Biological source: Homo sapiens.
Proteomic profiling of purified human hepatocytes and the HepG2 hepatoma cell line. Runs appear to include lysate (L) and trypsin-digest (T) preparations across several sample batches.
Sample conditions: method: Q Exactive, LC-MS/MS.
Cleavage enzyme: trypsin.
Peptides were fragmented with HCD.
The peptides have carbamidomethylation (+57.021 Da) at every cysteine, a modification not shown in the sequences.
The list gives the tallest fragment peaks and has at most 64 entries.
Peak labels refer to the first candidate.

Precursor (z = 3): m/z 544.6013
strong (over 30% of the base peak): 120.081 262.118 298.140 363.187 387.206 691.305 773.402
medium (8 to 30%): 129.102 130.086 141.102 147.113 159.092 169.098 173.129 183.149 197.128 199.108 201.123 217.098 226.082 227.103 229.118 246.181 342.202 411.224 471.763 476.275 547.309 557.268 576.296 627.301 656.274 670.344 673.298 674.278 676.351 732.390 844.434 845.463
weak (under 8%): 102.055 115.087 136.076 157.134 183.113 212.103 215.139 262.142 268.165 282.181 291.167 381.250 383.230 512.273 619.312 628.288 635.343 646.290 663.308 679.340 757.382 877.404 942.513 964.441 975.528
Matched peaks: {"y7": 773.40, "Imm-F": 120.08, "y7++": 387.21, "b7": 691.31, "int. APE": 298.14, "b2": 262.12, "y3": 363.19, "y5": 547.31, "y1": 147.11, "y1-H2O": 129.10, "int. PE": 227.10, "y6": 676.35, "b7-NH3": 674.28, "y1-NH3": 130.09, "int. PE-CO": 199.11, "int. IT-H2O": 197.13, "int. PEAI": 411.22, "y8": 844.43, "int. IS": 201.12, "int. IS-CO": 173.13, "int. PA": 169.10, "b7-H2O": 673.30, "int. PEAITD": 627.30, "y4": 476.28, "int. PA-CO": 141.10, "y2": 262.14, "int. IT": 215.14, "a7": 663.31, "int. IS-H2O": 183.11, "int. GGP": 212.10, "Imm-E": 102.06, "int. PEAIT": 512.27}
Possible sequences:
#1 FNISN[Deamidated]GGPAPEAITDK, probability 0.98
Calculated monoisotopic mass: 1630.7839 Da | Error: -1.1 ppm | Share of listed intensity explained: 74% | Bonds covered: 10 of 15 | Species: Homo sapiens | Order not fixed by the main ion series: F1-N2, I3-G7